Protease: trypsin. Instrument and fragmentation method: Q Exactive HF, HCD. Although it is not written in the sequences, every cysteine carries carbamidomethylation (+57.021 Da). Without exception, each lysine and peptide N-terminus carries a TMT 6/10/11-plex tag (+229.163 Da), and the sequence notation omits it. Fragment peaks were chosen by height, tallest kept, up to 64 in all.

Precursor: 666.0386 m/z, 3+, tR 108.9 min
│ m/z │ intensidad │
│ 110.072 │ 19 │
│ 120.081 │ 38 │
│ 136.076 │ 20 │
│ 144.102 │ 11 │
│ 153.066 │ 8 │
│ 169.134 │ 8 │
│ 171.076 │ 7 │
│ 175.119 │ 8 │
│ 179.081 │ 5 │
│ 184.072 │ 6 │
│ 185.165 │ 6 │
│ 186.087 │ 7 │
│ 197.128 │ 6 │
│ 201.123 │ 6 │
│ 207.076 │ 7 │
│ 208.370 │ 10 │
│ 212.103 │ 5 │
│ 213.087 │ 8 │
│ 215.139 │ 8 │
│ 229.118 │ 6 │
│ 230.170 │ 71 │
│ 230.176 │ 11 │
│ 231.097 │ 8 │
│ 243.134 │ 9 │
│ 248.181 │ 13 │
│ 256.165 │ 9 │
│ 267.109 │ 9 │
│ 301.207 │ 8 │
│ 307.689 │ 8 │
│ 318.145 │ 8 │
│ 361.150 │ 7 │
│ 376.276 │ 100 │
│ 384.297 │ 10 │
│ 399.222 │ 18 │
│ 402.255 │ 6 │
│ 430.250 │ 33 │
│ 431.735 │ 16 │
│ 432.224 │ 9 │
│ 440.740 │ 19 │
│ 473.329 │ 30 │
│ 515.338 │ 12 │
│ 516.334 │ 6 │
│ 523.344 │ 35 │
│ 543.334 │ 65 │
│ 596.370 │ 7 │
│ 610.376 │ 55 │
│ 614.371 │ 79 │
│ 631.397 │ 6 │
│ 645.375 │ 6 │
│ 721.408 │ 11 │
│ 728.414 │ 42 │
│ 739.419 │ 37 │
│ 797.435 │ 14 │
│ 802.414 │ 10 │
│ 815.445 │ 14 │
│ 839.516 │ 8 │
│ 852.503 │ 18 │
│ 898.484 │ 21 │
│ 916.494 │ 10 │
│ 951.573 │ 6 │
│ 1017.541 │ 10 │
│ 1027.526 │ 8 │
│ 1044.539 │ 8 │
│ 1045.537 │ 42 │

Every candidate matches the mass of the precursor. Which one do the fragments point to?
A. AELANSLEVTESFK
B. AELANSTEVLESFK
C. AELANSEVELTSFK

(B)
Number of matched b and y ions: 10 for A, 14 for B and 9 for C.

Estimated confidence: 0.99
Fragment matches:
120.081  immonium F
186.087  internal-AN
201.123  internal-EV-CO
213.087  internal-TE-H2O
215.139  internal-EL-CO
229.118  internal-EV
230.170  tag ion
231.097  internal-TE
243.134  internal-EL
301.207  b1
376.276  y1
402.255  a2
430.250  b2
515.338  a3
523.344  y2
543.334  b3
610.376  y3
614.371  b4
721.408  y4-H2O
728.414  b5
739.419  y4
797.435  b6-H2O
815.445  b6
852.503  y5
898.484  b7-H2O
916.494  b7
951.573  y6
1017.541  a8
1027.526  b8-H2O
1045.537  b8